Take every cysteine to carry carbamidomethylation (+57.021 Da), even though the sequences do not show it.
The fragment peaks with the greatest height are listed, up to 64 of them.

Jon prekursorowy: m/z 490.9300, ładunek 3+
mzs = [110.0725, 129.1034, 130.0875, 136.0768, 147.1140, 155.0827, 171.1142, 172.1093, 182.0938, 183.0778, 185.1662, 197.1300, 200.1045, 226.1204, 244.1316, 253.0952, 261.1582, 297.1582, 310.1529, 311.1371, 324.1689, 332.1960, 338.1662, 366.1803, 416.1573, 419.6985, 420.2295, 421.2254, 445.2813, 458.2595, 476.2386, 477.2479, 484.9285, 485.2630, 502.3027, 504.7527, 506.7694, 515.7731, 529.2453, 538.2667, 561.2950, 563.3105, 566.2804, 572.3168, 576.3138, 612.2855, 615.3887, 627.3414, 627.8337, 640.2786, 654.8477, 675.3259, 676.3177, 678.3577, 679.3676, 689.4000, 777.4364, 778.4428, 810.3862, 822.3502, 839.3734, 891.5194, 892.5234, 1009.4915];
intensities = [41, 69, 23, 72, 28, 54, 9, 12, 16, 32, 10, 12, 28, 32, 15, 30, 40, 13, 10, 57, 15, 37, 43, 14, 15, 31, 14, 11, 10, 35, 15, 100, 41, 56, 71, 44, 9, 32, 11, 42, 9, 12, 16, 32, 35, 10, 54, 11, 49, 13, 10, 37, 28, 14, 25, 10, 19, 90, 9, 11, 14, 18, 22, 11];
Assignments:
ion	m/z
y1	147.1140
y2	261.1582
y3	332.1960
y4	445.2813
y5	502.3027
y6	615.3887
y8 2+	458.2595
y9 2+	515.7731
y10 2+	572.3168
b2	200.1045
y1-H2O	129.1034
y1-NH3	130.0875
y2-NH3	244.1316
y9-H2O 2+	506.7694
y10-H2O 2+	563.3105
y11-H2O 2+	627.3414
y11-NH3 2+	627.8337
b2-H2O	182.0938
b2-NH3	183.0778
b3-H2O	310.1529
b3-NH3	311.1371
b5-H2O	538.2667
b6-H2O	675.3259
b6-H2O 2+	338.1662
b7-NH3	839.3734
b7-H2O 2+	419.6985
b8-H2O 2+	476.2386
b9-NH3	1009.4915
b9-H2O 2+	504.7527
b10-H2O 2+	561.2950
a2	172.1093
precursor-H2O 3+	484.9285
int. LG	171.1142
int. DH	253.0952
int. IDH	366.1803
int. DHY	416.1573
int. IDHY	529.2453
immonium H	110.0725
immonium Y	136.0768
precursor-H2O 3+ isotope	485.2630
Peptide: QAQIDHYLGLANK (high, 99%)
Mods: none
Molecular formula: C65H103N19O20
Monoisotopic mass: 1469.7627 Da
Error: +3.7 ppm
Share of listed intensity explained: 67%
Organism: Homo sapiens
Stretches of unproven order: Q1-A2, H6-Y7

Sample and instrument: The specimen is from Homo sapiens. Fragmentation technique: HCD.